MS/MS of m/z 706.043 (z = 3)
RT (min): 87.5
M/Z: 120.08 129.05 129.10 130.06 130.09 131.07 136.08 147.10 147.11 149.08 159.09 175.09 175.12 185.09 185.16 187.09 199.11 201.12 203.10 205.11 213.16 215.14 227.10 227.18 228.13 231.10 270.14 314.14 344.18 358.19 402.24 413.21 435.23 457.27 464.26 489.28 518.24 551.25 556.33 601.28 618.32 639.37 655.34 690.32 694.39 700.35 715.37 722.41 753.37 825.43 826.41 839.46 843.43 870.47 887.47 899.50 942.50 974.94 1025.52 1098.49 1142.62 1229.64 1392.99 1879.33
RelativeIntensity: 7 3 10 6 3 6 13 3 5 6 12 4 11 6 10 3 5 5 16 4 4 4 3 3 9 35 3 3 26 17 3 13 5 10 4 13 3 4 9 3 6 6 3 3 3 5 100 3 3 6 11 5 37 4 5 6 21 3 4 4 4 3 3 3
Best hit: TELIVTTESSLVQPESAGVR (0.99)
Elemental formula: C90H154N24O34
Matched intensity: 70%
Bonds covered: 13 of 19
Measured neutral mass: 2115.107 Da
Residues the ladder does not order: T1-E2, T6-E8, S10-L11, A17-V19
Explained peaks: y7 = 715.37 | y8 = 843.43 | b2 = 231.10 | b3 = 344.18 | y9 = 942.50 | y7(2+) = 358.19 | a2 = 203.10 | y5 = 489.28 | y8-H2O(2+) = 413.21 | y8-NH3 = 826.41 | y1 = 175.12 | b4 = 457.27 | int. IV-CO = 185.16 | b5 = 556.33 | int. VQ = 228.13 | y8-H2O = 825.43 | y6 = 618.32 | b6-H2O = 639.37 | int. VT = 201.12 | int. PE-CO = 199.11 | b8 = 887.47 | y11 = 1142.62 | int. IV = 213.16 | int. PE = 227.10 | int. PES = 314.14 | y4 = 402.24 | y12 = 1229.64 | int. LI = 227.18

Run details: Sample: Marchantia polymorpha. The proteins underwent trypsin digestion. Precursors were fragmented using HCD; instrument: Orbitrap Exploris 480.